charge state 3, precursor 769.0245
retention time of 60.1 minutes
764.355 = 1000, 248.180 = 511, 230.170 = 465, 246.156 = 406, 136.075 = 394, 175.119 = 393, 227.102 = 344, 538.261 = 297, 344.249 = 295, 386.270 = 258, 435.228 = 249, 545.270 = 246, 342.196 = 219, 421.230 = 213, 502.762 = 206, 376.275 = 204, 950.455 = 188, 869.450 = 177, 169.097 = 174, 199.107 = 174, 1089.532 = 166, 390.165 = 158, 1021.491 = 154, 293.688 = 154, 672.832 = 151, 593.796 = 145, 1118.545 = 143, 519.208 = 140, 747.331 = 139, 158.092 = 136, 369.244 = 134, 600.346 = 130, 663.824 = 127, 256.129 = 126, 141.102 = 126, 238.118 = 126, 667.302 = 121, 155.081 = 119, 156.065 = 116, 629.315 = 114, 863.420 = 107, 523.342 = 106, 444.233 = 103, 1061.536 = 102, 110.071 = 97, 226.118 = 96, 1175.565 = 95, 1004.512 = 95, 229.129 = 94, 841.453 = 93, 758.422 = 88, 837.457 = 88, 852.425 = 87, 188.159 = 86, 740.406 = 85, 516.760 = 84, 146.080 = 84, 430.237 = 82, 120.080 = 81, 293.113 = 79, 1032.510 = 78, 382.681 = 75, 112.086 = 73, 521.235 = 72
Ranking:
#1 [+229.1629]-RPMS[+79.9663]GEYGPASVPEYEAR [0.99]
Modifications: a TMT 6/10/11-plex tag on the N-terminus and phosphorylation on S4; Chemical formula: C94[13C]4H151N25[15N]O34PS; Calculated monoisotopic mass: 2304.0449 Da; Error: +2.9 ppm; Intensity explained: 71%; Bond coverage: 11 of 17; From protein: Soluble lamin-associated protein of 75 kDa (FAM169A, Q9Y6X4); Position in protein: 275-292; Order taken from the database: P2-Y7, Y15-E16
Explained peaks: 764.355 = y6 | 230.170 = tag ion | 246.156 = y2 | 136.075 = Imm-Y | 175.119 = y1 | 227.102 = internal PE | 538.261 = y4 | 386.270 = b1 | 435.228 = b6-H3PO4++ | 545.270 = b8-H3PO4++ | 342.196 = b4-H3PO4++ | 950.455 = y8 | 869.450 = b6-H3PO4 | 169.097 = internal PA | 199.107 = internal PE-CO | 1089.532 = b8-H3PO4 | 390.165 = internal PEY | 1021.491 = y9 | 672.832 = b11-H3PO4++ | 593.796 = b9-H3PO4++ | 1118.545 = y10 | 519.208 = internal PEYE | 747.331 = y6-NH3 | 158.092 = y1-NH3 | 256.129 = internal PAS | 141.102 = internal PA-CO | 238.118 = internal PAS-H2O | 667.302 = y5 | 155.081 = internal GP | 629.315 = b10-H3PO4++ | 863.420 = y7 | 226.118 = internal GPA | 1175.565 = y11 | 229.129 = y2-NH3 | 740.406 = b5-H3PO4 | 516.760 = b7-H3PO4++ | 293.113 = internal EY | 1032.510 = b7-H3PO4 | 382.681 = y6++ | 112.086 = Imm-R-NH3 | 521.235 = y4-NH3

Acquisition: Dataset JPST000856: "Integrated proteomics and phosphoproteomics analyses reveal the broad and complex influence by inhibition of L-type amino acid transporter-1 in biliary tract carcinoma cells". The origin of the sample is Homo sapiens. Recorded for this sample: strain: KKU-213; material: biliary tract cancer cells; extract: IMAC phosphopeptide enrichment. Digestion enzyme: trypsin. Mass spectrometer used: Q Exactive.